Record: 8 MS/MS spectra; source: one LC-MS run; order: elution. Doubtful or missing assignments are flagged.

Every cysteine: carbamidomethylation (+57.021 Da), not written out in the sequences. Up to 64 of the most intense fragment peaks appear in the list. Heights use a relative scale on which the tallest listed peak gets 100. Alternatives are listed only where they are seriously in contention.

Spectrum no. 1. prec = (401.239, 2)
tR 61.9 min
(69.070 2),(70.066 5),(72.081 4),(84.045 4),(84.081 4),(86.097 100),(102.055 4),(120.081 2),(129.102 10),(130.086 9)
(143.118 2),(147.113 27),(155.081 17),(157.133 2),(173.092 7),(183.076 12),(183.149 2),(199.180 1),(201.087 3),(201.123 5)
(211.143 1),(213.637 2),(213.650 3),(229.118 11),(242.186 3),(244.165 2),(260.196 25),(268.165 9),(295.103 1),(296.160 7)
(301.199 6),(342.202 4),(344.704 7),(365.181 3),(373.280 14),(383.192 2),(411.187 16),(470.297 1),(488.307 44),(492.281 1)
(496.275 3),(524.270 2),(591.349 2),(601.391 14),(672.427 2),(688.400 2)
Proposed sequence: EAIDILK [confident]
Calculated monoisotopic mass: 800.4644 Da
Backbone bonds with an ion: 6 of 6
Protein: Orotate phosphoribosyltransferase (URA5, J9VQB3)
Location: 141-147
Fragment matches: 147.113 [y1], 260.196 [y2], 373.280 [y3], 488.307 [y4], 601.391 [y5], 301.199 [y5^2+], 672.427 [y6], 201.087 [b2], 129.102 [y1-H2O], 130.086 [y1-NH3], 242.186 [y2-H2O], 470.297 [y4-H2O], 183.076 [b2-H2O], 296.160 [b3-H2O], 411.187 [b4-H2O], 524.270 [b5-H2O], 102.055 [a1], 173.092 [a2], 201.123 [internal ID-CO], 229.118 [internal ID], 342.202 [internal IDI], 84.045 [immonium E-H2O], 84.081 [immonium K-NH3], 86.097 [immonium L/I]

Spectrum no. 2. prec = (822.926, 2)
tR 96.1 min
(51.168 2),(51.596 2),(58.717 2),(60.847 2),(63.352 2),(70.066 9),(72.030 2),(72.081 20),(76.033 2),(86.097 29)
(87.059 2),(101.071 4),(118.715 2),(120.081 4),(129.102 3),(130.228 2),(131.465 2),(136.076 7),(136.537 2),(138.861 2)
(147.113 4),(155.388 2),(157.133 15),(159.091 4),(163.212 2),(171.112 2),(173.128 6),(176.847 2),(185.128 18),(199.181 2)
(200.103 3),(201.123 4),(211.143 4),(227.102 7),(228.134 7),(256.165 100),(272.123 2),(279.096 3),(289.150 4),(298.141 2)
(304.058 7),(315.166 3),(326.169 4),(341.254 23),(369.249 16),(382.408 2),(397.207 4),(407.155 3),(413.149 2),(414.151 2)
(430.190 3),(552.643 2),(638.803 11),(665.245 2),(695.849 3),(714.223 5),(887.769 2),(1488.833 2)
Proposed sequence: unassigned

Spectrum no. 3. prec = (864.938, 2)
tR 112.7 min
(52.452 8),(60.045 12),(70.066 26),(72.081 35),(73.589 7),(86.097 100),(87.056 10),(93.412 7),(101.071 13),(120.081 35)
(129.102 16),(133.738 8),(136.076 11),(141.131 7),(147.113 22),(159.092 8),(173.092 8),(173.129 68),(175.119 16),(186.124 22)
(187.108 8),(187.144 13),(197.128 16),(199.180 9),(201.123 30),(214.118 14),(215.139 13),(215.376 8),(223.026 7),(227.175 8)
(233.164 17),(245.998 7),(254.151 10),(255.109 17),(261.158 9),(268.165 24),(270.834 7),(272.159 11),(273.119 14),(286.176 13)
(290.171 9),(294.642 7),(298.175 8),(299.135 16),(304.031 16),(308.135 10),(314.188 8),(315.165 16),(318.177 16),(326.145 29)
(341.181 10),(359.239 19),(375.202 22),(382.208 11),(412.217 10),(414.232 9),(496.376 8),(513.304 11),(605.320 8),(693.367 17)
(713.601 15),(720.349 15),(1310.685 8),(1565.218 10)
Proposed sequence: no reliable match

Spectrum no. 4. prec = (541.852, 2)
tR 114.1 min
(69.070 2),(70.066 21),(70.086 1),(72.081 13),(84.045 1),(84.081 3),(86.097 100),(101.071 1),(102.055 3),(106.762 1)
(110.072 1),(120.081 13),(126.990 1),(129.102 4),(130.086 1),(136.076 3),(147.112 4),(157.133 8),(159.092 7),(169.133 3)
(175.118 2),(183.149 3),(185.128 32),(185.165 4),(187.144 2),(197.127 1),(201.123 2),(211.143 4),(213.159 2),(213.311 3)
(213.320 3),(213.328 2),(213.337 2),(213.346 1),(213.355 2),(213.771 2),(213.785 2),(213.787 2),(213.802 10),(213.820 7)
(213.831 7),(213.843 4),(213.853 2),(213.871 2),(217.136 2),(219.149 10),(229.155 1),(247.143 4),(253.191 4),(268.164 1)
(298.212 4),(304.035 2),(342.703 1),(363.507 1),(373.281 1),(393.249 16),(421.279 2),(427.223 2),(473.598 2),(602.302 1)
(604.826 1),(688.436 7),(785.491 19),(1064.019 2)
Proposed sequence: LAIPPILFAK [tentative]
Fragment matches: 147.112 [y1], 688.436 [y6], 785.491 [y7], 393.249 [y7^2+], 185.128 [b2], 298.212 [b3], 129.102 [y1-H2O], 130.086 [y1-NH3], 201.123 [y2-NH3], 157.133 [a2], 183.149 [internal IP-CO], 211.143 [internal IP], 421.279 [internal IPPI], 70.066 [immonium P], 84.081 [immonium K-NH3], 86.097 [immonium L/I], 120.081 [immonium F]

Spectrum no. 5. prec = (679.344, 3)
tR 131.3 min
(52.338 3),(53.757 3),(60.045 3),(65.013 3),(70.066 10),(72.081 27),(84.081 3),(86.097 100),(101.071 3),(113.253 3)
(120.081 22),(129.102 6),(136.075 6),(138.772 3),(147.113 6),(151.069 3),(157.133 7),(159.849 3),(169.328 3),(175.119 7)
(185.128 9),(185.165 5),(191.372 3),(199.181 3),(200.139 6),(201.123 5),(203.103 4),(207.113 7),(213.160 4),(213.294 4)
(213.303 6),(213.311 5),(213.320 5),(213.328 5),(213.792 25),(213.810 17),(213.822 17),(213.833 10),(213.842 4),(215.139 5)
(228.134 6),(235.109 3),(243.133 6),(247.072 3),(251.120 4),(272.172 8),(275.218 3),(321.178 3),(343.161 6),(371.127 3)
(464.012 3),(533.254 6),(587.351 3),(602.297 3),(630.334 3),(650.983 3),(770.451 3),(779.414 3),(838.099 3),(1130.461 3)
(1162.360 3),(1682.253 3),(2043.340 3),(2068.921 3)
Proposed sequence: none found

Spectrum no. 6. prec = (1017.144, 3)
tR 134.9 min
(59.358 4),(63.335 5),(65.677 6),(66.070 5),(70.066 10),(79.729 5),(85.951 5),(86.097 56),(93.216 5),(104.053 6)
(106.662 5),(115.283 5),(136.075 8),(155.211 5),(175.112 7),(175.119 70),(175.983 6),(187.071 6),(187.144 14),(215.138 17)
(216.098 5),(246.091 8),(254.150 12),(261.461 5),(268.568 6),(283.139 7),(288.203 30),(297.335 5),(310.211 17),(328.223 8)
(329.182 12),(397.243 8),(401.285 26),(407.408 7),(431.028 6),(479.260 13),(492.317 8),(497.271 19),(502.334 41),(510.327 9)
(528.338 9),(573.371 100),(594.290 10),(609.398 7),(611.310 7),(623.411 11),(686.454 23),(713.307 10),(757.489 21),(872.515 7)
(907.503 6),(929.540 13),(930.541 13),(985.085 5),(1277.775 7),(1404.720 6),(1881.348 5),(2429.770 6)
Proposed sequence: HLDYSSSSEEDEVVDLEWGVASDVIIR [tentative]
Fragment matches: 175.119 [y1], 288.203 [y2], 401.285 [y3], 872.515 [y8], 929.540 [y9], 86.097 [immonium L/I], 136.075 [immonium Y], 930.541 [y9 isotope]

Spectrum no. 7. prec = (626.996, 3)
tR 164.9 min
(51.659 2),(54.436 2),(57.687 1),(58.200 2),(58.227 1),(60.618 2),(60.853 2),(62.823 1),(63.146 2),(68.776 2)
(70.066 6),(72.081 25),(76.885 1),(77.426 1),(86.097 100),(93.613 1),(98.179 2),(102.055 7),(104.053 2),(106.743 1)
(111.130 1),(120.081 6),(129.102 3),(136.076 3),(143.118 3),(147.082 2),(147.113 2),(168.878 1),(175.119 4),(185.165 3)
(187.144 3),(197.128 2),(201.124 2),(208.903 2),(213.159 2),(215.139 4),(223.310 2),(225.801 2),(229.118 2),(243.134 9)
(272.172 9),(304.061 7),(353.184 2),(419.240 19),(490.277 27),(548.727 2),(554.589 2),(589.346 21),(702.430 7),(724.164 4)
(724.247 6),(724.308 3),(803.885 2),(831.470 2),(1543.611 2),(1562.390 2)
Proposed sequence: no reliable match

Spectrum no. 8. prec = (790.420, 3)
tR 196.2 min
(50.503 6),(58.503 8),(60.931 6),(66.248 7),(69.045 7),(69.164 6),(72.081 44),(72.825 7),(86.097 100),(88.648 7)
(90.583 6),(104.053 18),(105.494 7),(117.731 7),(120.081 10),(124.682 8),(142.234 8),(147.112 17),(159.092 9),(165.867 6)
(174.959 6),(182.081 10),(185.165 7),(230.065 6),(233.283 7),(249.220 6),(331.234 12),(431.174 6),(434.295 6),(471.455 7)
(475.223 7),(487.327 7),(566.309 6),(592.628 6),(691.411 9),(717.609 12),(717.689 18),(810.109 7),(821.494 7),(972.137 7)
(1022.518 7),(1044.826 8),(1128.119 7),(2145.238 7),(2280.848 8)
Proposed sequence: VVGLHIIGEGSDEMLQGFGVAIK [tentative]
Fragment matches: 147.112 [y1], 331.234 [y3], 487.327 [y5], 691.411 [y7], 72.081 [immonium V], 86.097 [immonium L/I], 104.053 [immonium M], 120.081 [immonium F]

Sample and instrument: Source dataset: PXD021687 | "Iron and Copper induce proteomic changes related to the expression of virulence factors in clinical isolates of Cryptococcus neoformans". The sample under study is from Cryptococcus neoformans VNI. Protease for the digest: trypsin. Mass spectrometer: Q Exactive HF.